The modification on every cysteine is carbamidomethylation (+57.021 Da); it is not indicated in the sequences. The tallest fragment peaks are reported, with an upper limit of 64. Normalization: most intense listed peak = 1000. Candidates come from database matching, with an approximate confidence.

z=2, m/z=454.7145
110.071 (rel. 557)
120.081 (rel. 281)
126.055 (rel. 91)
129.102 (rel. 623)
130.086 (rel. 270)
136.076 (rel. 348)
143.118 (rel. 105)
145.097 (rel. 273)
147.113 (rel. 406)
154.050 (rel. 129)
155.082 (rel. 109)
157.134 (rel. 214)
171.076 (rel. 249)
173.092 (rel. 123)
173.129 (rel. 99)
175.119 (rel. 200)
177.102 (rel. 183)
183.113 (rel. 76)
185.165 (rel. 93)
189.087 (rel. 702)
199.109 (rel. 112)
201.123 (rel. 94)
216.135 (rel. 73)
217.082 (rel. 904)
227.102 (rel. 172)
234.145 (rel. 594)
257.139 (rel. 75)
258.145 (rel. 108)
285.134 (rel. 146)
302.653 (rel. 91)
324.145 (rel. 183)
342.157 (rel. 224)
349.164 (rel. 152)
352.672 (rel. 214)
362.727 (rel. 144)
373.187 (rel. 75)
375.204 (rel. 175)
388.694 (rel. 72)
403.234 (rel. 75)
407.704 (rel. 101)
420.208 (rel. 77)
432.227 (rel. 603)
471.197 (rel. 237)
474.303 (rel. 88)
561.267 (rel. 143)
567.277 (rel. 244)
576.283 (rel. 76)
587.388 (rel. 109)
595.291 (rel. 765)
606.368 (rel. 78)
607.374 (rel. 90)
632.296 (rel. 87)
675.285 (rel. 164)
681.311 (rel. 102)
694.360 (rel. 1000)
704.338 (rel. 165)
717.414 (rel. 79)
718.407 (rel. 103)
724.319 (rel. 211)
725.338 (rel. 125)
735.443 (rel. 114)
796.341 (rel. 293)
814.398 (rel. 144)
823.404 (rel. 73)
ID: GFHFADSK (prob. 90%)
Calculated monoisotopic mass: 907.4188 Da | Matched intensity: 32% | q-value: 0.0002
Fragment annotation: 147.113 = y1, 234.145 = y2, 420.208 = y4, 567.277 = y5, 704.338 = y6, 352.672 = y6++, 342.157 = b3, 675.285 = b6, 129.102 = y1-H2O, 130.086 = y1-NH3, 216.135 = y2-H2O, 324.145 = b3-H2O, 177.102 = a2, 471.197 = internal HFAD, 110.071 = imm(H), 120.081 = imm(F)

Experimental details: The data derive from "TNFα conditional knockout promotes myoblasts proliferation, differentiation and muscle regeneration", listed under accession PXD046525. The sample analysed here came from Mus musculus. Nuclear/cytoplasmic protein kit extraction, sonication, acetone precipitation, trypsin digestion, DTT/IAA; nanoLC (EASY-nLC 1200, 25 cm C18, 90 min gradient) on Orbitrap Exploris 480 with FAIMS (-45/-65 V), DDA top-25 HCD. The sample: material: primary myoblasts; genotype: floxed control (Tnf flox); time: 2 days differentiation; extract: nuclear protein fraction. Proteolysis was carried out with trypsin. The instrument in this experiment was Orbitrap Exploris 480; ions were fragmented by HCD.